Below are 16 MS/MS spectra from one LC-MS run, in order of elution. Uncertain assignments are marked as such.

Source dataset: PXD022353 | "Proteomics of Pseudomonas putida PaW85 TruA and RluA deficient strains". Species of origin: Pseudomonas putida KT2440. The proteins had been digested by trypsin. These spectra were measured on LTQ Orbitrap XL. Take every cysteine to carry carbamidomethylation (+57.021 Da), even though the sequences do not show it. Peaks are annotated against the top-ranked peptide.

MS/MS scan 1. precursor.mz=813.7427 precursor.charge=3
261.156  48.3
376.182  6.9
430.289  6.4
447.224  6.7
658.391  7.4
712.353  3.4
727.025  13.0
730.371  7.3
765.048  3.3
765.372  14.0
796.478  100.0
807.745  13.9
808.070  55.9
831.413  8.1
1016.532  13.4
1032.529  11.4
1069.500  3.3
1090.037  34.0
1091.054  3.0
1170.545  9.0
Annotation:
* 261.16 = y2
* 376.18 = y3
* 447.22 = y4
* 712.35 = y14^2+
* 730.37 = b6
* 807.75 = precursor-H2O^3+
* 808.07 = precursor-NH3^3+
* 831.41 = b7
* 1016.53 = b9
* 1032.53 = b20^2+
* 1069.50 = y10
* 1090.04 = b21^2+
* 1170.55 = y11
Best candidate: SRVCQVTGKGPVTGNNISHAN[+0.9840]NK, probable, 85%

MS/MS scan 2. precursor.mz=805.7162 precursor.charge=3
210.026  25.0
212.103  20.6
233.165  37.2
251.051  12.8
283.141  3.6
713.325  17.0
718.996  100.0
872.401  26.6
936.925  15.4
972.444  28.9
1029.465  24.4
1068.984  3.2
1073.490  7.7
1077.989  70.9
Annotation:
* 212.10 = int PN
* 233.17 = a2
* 283.14 = int PNA
* 719.00 = y21^3+
* 872.40 = y17^2+
* 936.93 = y18^2+
* 972.44 = y19^2+
* 1029.47 = y20^2+
* 1068.98 = y21-H2O^2+
* 1073.49 = y10
* 1077.99 = y21^2+
Best candidate: FLPNAEGGVGERN[+0.9840]GVSCGSIEHK, uncertain, 40%; alternatively FLPNAEGGVGERN[+0.9840]GVSCGSLEHK, uncertain, 40%
The I/L forms fit the peaks equally well.

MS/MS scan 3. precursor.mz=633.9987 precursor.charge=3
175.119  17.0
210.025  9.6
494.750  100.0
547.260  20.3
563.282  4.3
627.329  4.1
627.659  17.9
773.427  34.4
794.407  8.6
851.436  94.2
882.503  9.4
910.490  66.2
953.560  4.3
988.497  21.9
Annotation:
* 175.12 = y1
* 494.75 = y9^2+
* 547.26 = b4
* 563.28 = y10^2+
* 627.33 = precursor-H2O^3+
* 627.66 = precursor-NH3^3+
* 773.43 = b6
* 794.41 = y7
* 851.44 = y8
* 910.49 = b7
* 988.50 = y9
Best candidate: RFQDLLHHGGFNVTTR isolated at M+2, probable, 90%

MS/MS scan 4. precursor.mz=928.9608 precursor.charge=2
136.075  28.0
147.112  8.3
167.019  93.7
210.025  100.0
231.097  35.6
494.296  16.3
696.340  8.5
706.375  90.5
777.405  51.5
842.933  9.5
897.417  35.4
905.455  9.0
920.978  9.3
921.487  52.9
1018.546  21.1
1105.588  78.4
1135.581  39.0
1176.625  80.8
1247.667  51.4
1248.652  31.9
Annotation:
* 136.08 = imm(Y)
* 147.11 = y1
* 494.30 = y4
* 706.38 = y6
* 777.41 = y7
* 1018.55 = y9
* 1105.59 = y10
* 1176.63 = y11
* 1247.67 = y12
Best candidate: YTQDTAASLQAPDAYIK isolated at M+1, secure, 99%

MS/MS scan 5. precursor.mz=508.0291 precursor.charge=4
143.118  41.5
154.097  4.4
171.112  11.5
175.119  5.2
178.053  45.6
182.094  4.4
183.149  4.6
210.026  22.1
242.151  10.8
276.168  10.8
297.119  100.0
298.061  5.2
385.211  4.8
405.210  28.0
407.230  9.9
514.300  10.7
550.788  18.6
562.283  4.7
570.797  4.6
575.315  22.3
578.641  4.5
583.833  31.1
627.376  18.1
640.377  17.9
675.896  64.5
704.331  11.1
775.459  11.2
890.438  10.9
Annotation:
* 175.12 = y1
* 242.15 = b2
* 276.17 = y2
* 405.21 = y3
* 562.28 = b10-NH3^2+
* 570.80 = b10^2+
* 575.32 = y5
Best candidate: QIKGYNLHDAVLTGIETR isolated at M+1, favoured, 70%; alternatively QIKGYNLHDAVLTGLETR isolated at M+1, outside chance, 15%
The I/L forms fit the peaks equally well.

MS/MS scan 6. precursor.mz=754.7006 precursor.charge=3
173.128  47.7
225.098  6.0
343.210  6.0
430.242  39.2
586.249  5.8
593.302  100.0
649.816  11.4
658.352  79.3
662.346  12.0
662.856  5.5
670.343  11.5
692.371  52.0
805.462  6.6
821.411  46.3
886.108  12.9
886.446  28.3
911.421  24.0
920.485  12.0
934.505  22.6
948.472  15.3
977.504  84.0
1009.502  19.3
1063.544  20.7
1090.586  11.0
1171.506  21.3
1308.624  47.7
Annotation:
* 225.10 = b2
* 343.21 = y3
* 430.24 = y4
* 586.25 = b11^2+
* 593.30 = y5
* 692.37 = y6
* 805.46 = y7
* 911.42 = b9
* 920.49 = y8
* 977.50 = y9
* 1090.59 = y10
* 1171.51 = b11
Best candidate: SHPTATTSQMELGDLVYSPAR isolated at M+1, secure, 99%

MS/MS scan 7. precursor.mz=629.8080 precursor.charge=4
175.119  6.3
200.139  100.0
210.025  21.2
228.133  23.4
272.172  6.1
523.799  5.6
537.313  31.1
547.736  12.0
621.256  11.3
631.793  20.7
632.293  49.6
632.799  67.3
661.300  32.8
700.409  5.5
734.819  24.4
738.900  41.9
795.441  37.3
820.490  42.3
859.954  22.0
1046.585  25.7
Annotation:
* 200.14 = a2
* 228.13 = b2
* 523.80 = y9^2+
* 661.30 = b12^2+
* 734.82 = b13^2+
* 820.49 = y7
* 1046.59 = y9
Best candidate: NIVDGDHRMEPGM[+15.9949]PESFNVLIK isolated at M+2, uncertain, 55%

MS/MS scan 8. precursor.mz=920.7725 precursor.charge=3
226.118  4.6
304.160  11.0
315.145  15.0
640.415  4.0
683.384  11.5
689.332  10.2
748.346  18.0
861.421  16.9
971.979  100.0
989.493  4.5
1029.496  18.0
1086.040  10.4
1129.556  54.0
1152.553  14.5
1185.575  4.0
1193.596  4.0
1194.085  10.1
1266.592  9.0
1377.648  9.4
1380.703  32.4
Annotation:
* 315.15 = int WQ
* 683.38 = y6
* 971.98 = y17^2+
* 1029.50 = y18^2+
* 1086.04 = y19^2+
* 1129.56 = y20^2+
* 1193.60 = y21^2+
Best candidate: ADWQSLDPEAAREAEKYDNPIPSR isolated at M+2, probable, 85%; alternatively ADWQ[+0.9840]SLDPEAAREAEKYDNPIPSR isolated at M+1, outside chance, 5%
The extra dalton could be deamidation or an isotope peak.

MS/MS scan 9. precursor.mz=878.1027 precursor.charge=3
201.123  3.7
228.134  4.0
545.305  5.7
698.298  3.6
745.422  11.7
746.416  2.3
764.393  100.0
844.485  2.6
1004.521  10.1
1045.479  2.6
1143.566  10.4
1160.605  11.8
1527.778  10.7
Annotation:
* 201.12 = b2
* 545.31 = y4
* 698.30 = int PEQEVD
* 745.42 = y6
* 844.49 = y7
* 1004.52 = y8
* 1045.48 = b9
* 1143.57 = y10-NH3
* 1160.61 = y10
Best candidate: TVFPEQEVDPETVGVCVSIIQER isolated at M+1, probable, 90%

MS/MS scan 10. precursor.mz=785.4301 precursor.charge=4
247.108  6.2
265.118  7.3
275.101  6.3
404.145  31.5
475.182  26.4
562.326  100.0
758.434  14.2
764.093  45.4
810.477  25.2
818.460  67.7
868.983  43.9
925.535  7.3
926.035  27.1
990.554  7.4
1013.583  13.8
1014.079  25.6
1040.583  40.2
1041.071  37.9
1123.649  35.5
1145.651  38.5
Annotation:
* 265.12 = a2
* 275.10 = b2-H2O
* 404.15 = b3-H2O
* 475.18 = b4-H2O
* 764.09 = y20^3+
* 810.48 = y7
* 818.46 = y14^2+
* 868.98 = y15^2+
* 925.54 = y16^2+
* 926.04 = y16^2+ isotope
* 1040.58 = y18^2+
* 1145.65 = y20^2+
Best candidate: EYEALAGLPLTELTPAEIWTKPKPALER isolated at M+2, uncertain, 60%

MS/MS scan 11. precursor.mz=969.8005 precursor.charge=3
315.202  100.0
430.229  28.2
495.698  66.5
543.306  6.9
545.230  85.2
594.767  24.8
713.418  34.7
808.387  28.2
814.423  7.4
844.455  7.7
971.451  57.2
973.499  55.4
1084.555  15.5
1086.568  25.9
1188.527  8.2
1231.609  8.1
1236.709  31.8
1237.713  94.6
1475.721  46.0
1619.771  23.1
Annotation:
* 495.70 = b8^2+
* 545.23 = b9^2+
* 594.77 = b10^2+
* 808.39 = y7
* 971.45 = y8
* 1084.56 = y9
* 1188.53 = b10
* 1231.61 = y10
* 1475.72 = y12
* 1619.77 = y14
Best candidate: SDRHSYEDVVVGSPFFLYGDNFLSR isolated at M+1, probable, 90%

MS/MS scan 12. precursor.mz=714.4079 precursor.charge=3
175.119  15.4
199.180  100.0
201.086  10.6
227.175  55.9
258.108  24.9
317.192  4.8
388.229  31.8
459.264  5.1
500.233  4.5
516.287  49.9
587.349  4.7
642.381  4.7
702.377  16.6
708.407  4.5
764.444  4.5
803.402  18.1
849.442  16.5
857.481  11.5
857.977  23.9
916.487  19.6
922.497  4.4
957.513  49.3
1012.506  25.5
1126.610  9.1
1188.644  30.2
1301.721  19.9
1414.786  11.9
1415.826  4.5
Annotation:
* 199.18 = a2
* 201.09 = int AE
* 227.18 = b2
* 642.38 = y6
* 708.41 = precursor-NH3^3+
* 764.44 = y13^2+
* 857.48 = y15^2+
* 857.98 = y15^2+ isotope
* 957.51 = y17^2+
* 1188.64 = y10
* 1301.72 = y11
* 1414.79 = y12
Best candidate: LLAEADILIENFRPGVLEK isolated at M+1, probable, 90%

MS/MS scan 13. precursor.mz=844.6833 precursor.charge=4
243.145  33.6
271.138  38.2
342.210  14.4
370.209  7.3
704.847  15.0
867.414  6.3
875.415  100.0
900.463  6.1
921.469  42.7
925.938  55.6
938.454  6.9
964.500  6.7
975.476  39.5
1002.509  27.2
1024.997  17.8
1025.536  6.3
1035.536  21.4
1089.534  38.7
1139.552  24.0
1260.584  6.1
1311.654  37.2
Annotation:
* 243.15 = a4
* 271.14 = b4
* 370.21 = b5
* 704.85 = y12^2+
* 875.42 = y15^2+
* 921.47 = y24^3+
* 925.94 = y16^2+
* 964.50 = y25^3+
* 975.48 = y17^2+
* 1025.00 = y18^2+
* 1089.53 = y19^2+
Best candidate: GGGVVLEPIM[+15.9949]KVEVVTPEDYLGDVMGDLNRR isolated at M+2, probable, 90%

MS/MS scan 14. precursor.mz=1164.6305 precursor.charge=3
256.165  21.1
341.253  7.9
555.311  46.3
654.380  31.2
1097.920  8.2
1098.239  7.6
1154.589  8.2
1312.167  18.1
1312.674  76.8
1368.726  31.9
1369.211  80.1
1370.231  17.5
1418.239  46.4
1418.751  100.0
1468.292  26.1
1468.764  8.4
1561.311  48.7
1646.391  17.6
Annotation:
* 256.17 = b3
* 341.25 = y3-H2O
* 555.31 = b6
* 654.38 = b7
* 1312.17 = y23^2+
* 1312.67 = y23^2+ isotope
* 1418.24 = y25^2+
* 1418.75 = y25^2+ isotope
Best candidate: VVGIDAVVLSTQHNPEVSQKDLQEAVMELIVK isolated at M+3, uncertain, 45%; alternatively VVGIDAVVLSTQHN[+0.9840]PEVSQKDLQEAVMELIVK isolated at M+2, outside chance, 5%
The extra dalton could be deamidation or an isotope peak.

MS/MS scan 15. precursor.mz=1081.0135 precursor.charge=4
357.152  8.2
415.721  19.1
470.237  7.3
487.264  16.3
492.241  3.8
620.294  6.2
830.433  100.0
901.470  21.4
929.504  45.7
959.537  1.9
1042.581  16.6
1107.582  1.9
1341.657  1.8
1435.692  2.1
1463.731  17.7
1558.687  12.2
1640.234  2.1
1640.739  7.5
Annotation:
* 357.15 = b3
* 415.72 = y6^2+
* 470.24 = b4
* 492.24 = y3
* 620.29 = y4
* 830.43 = y6
* 929.50 = y7
* 1042.58 = y8
* 1435.69 = y11
* 1463.73 = b12
Best candidate: NNQIVDETWHLLPKETSFDELTNCDDYIVPLQMWR isolated at M+1, favoured, 65%; alternatively NNQIVDETWHLLPKETSFDELTN[+0.9840]CDDYIVPLQMWR, outside chance, 25%
The extra dalton could be deamidation or an isotope peak.

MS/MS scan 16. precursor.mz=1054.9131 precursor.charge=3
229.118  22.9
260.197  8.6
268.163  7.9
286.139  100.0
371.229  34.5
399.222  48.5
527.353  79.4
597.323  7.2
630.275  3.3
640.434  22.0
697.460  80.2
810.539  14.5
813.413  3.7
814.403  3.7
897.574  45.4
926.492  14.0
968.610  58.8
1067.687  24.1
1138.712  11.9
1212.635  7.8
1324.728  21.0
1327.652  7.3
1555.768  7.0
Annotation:
* 229.12 = b2
* 260.20 = y2
* 268.16 = int GIP
* 286.14 = b3
* 371.23 = a4
* 399.22 = b4
* 527.35 = y5
* 597.32 = b6
* 640.43 = y6
* 697.46 = y7
* 810.54 = y8
* 897.57 = y9
* 968.61 = y10
* 1067.69 = y11
* 1138.71 = y12
* 1324.73 = b13
Best candidate: DLGIPTPAFADILSQEGLDAAVASIGLPAVLK, uncertain, 60%; alternatively DLGIPTPAFADILSQADLDAAVASIGLPAVLK, outside chance, 25%
Different peptides fit this precursor.